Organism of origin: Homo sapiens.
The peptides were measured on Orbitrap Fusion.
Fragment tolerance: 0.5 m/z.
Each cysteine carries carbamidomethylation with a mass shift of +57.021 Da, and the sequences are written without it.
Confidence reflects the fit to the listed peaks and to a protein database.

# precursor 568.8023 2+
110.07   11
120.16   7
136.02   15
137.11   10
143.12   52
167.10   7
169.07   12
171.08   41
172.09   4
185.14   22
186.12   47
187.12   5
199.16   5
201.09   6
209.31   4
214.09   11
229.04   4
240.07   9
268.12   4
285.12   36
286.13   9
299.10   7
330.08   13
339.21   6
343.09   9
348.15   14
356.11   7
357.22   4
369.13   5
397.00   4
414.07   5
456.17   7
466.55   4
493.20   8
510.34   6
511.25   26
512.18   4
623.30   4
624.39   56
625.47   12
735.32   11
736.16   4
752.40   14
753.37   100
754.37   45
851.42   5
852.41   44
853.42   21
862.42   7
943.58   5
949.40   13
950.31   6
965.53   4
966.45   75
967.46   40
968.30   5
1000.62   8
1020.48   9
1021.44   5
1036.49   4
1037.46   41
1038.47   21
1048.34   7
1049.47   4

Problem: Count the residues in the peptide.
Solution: Number of residues: 9.

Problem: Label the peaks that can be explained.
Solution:
185.14	y1+
348.15	y2+
511.25	y3+
624.39	y4+
753.37	y5+
852.41	y6+
966.45	y7+
1037.46	y8+
171.08	b2+
285.12	b3+
167.10	y1-H2O+
330.08	y2-H2O+
493.20	y3-H2O+
735.32	y5-H2O+
949.40	y7-NH3+
1020.48	y8-NH3+
268.12	b3-NH3+
143.12	a2+
136.02	immonium Y
512.18	y3+ iso1
625.47	y4+ iso1
736.16	y5-H2O+ iso1
754.37	y5+ iso1
853.42	y6+ iso1
950.31	y7-NH3+ iso1
967.46	y7+ iso1
1021.44	y8-NH3+ iso1
1038.47	y8+ iso1

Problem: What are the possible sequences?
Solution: VANVELYYR[Label:13C(6)15N(4)], near certain, 99%

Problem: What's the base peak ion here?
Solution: Ion: y5+. m/z: 753.37. Corresponds to the last 5 residues (ELYYR), charge 1+.